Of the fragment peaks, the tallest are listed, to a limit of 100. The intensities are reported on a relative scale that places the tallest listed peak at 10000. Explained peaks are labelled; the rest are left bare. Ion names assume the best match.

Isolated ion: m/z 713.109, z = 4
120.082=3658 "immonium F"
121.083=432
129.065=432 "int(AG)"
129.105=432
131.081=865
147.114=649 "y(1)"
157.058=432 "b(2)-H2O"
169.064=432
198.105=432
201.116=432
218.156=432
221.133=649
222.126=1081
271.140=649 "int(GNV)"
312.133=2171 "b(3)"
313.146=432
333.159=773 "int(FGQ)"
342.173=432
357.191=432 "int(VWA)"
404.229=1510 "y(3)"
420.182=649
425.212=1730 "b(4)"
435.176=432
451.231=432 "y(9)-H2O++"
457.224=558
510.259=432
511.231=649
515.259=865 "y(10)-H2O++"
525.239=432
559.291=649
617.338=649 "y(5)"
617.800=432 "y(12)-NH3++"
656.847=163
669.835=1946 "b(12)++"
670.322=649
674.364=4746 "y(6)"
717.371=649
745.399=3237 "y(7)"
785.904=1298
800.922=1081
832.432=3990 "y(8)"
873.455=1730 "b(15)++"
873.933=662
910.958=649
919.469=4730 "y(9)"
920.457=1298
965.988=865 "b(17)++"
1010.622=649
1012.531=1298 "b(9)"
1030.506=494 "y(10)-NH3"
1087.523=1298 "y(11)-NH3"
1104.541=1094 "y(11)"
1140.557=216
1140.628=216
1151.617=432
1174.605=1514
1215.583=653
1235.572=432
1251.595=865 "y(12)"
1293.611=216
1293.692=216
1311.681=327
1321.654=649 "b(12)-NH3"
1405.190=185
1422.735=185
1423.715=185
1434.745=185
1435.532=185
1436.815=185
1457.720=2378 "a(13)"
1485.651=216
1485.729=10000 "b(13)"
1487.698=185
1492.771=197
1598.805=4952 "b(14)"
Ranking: {"SSHIGNLFRPDNFIFGQSSAGNVWAK": "99%"}
Mods: none
Bonds covered: 14 of 25
Precursor neutral mass: 2848.407 Da
Stretches of unproven order: S1-H3, G5-R9, P10-N12, G16-Q17, N22-V23, W24-A25

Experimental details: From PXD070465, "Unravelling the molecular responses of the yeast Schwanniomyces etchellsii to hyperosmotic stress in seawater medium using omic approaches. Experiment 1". Conditions of this sample: organism: Schwanniomyces etchellsii; strain: CECT 11406; material: yeast cells. Peptides were produced with trypsin as the protease. Data were collected on TripleTOF 6600+.